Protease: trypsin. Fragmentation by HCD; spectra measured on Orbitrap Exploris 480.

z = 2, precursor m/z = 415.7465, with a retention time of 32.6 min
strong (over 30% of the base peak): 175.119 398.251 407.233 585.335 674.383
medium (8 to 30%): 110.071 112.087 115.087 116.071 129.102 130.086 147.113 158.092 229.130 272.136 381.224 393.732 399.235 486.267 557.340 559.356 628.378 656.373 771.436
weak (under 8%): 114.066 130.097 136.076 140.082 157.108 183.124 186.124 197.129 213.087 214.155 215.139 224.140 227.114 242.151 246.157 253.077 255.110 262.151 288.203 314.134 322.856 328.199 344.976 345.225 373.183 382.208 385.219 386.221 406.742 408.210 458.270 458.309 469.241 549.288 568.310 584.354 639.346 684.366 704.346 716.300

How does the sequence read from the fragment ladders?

Neutral mass 829.478 Da (precursor m/z 415.7465, 2+).

Start at 19.018 (water plus a proton) and follow the y series from the C-terminus:
y1 175.119: +156.101 = R
y2 246.157: +71.038 = A
y3 345.225: +99.068 = V
y4 458.309: +113.084 = L/I
y5 559.356: +101.047 = T
y6 674.383: +115.027 = D
Remainder from the last y ion to MH+: 156.10 = R

With a proton (1.007) as the starting point, the b ladder from the N-terminus reads:
b2 272.136: +271.129 = a mass that would fit D + R
b3 373.183: +101.047 = T
b4 486.267: +113.084 = L/I
b5 585.335: +99.068 = V
b6 656.373: +71.038 = A
Last b ion to MH+ minus water: 156.10 = R

The spectrum is assigned to RDTLVAR, calculated mass 829.477 Da. Telling L from I takes more than these masses.

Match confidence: 0.99
Identified fragments: 112.087 [imm R-NH3] | 157.108 [y1-H2O] | 158.092 [y1-NH3] | 175.119 [y1] | 197.129 [TL-H2O internal] | 215.139 [TL internal] | 229.130 [y2-NH3] | 246.157 [y2] | 255.110 [b2-NH3] | 272.136 [b2] | 328.199 [y3-NH3] | 345.225 [y3] | 373.183 [b3] | 406.742 [parent-H2O 2+] | 407.233 [parent-NH3 2+] | 458.270 [a4] | 458.309 [y4] | 469.241 [b4-NH3] | 486.267 [b4] | 557.340 [a5] | 559.356 [y5] | 568.310 [b5-NH3] | 585.335 [b5] | 628.378 [a6] | 639.346 [b6-NH3] | 656.373 [b6] | 674.383 [y6]